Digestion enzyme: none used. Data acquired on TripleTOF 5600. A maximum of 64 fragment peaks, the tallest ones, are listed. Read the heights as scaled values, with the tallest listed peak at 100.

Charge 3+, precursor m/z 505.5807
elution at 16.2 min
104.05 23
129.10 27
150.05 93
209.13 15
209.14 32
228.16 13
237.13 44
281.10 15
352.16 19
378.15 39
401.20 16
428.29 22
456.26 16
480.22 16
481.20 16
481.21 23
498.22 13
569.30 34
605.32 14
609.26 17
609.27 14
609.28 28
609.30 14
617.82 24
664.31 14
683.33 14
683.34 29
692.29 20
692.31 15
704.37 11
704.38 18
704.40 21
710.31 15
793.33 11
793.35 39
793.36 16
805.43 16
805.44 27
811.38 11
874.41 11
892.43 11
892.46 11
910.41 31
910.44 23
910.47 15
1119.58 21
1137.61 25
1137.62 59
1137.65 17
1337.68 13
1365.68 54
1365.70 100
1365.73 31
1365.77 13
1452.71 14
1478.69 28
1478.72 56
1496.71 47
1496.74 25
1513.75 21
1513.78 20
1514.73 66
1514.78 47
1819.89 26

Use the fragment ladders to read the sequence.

Neutral precursor mass: 1513.720 Da, from m/z 505.5807 at charge 3+.

From a start of water plus a proton (19.018), the y ions read from the C-terminal end:
y1 150.05: +131.03 = M
y2 281.10: +131.05 = M
y3 378.15: +97.05 = P
y5 605.32: +227.17 = possibly K + V
y6 704.38: +99.06 = V
y7 805.43: +101.05 = T
MH+ exceeds the last y ion by 709.30, corresponding to an unassigned stretch

From the N-terminus, the b series, with one proton (1.007) as its origin:
b2 237.13: +236.12 = possibly H + V
b3 352.16: +115.03 = D
b4 481.20: +129.04 = E
b5 609.26: +128.06 = Q
b6 710.31: +101.05 = T
b8 910.44: +200.13 = possibly L/I + S, or T + V
b10 1137.61: +227.17 = possibly K + V
Taking water and the last b ion from MH+ leaves 359.11 = an unassigned stretch

That gives [gap 236.12]DEQTTV[gap 227.17]PMM; these steps do not settle the rest.

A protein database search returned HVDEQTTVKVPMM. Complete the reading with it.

Gap 236.12 -> HV (236.127)
Gap 227.17 -> KV (227.163)
Calculated mass 1513.727 Da; observed 1513.720 Da.

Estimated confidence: very strong, 99%
Interpreted peaks:
M immonium 104.05
y1 150.05
a2 209.14
b2 237.13
y2 281.10
b3 352.16
y3 378.15
internal TVKV 428.29
internal KVPM 456.26
b4 481.20
b10²⁺ 569.30
y5 605.32
b5 609.26
b11-NH3²⁺ 609.30
b11²⁺ 617.82
b12²⁺ 683.34
b6-H2O 692.29
y6 704.38
b6 710.31
b7-H2O 793.35
y7 805.43
b7 811.38
b8-H2O 892.43
b8 910.44
b10-H2O 1119.58
b10 1137.61
a12 1337.68
b12 1365.68
parent 1514.73